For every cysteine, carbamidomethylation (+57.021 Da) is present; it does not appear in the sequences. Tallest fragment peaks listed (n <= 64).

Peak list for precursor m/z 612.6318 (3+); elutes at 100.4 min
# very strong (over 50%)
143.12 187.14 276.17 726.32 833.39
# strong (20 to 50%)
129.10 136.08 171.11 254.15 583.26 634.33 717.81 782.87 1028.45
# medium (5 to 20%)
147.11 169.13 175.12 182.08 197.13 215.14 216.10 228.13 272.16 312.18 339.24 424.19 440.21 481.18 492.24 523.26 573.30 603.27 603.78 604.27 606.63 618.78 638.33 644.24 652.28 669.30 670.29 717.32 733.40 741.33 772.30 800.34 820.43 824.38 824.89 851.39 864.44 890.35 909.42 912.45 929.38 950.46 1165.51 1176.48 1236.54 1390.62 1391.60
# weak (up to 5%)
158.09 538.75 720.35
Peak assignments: no ion series assigned
Top hit: unidentified
Neutral mass: 1834.874 Da

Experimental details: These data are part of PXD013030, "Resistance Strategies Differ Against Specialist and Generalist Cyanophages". Peptides were produced with trypsin as the protease. Tandem mass spectra were obtained on Q Exactive by means of HCD fragmentation.